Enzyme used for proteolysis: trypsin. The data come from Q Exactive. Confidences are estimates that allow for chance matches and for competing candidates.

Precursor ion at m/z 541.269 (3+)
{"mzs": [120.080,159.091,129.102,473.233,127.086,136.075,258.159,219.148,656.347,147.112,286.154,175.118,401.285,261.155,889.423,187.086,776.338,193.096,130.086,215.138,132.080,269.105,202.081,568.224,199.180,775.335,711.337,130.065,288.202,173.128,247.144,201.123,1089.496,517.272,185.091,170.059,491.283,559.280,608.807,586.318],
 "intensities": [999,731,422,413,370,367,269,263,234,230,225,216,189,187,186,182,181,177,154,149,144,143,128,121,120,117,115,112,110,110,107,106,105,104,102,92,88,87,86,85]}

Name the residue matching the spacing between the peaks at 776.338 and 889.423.
Delta = 113.085; match: leucine or isoleucine (L/I) (residue mass 113.084).

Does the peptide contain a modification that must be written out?
Yes: carbamidomethylation on C4.

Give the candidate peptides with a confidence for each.
KPNC(cam)FELFIPDNK
Match confidence: good

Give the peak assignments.
y1: 147.112
y2: 261.155
y4: 473.233
y5: 586.318
b6: 776.338
b7: 889.423
y1-H2O: 129.102
y1-NH3: 130.086
imm(F): 120.080

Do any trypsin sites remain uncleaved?
No site was missed.

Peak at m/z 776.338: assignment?
That's b6 at m/z 776.338, in other words the first 6 residues (KPNCFE), charge 1+.

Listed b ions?
b6 and b7.

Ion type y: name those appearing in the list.
y1, y2, y4 and y5.